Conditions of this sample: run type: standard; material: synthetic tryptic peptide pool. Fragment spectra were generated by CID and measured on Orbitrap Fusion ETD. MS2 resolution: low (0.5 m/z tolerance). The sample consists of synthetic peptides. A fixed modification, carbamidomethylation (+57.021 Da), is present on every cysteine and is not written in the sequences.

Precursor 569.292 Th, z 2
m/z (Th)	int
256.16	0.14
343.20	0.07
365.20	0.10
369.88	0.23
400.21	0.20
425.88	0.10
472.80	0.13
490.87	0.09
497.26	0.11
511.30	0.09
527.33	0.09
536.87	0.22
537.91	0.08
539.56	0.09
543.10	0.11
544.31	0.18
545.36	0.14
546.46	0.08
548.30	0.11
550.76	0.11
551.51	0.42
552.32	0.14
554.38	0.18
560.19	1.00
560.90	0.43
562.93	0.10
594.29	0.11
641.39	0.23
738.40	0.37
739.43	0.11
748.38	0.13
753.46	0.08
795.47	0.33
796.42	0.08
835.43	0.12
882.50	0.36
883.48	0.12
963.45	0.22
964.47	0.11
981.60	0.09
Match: GERGPPGPAGSR
Chance of being right: 0.99
Molecular formula: C46H76N18O16
Calculated monoisotopic mass: 1136.5687 Da
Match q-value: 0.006
Precursor neutral mass: 1136.569 Da
Explained peaks:
b3	343.20
y8 2+	369.88
b4	400.21
b5	497.26
y6	544.31
p-H2O 2+	560.19
b6	594.29
y7	641.39
y8	738.40
y8 M+1	739.43
b8	748.38
y9	795.47
y9 M+1	796.42
b11	963.45
b11 M+1	964.47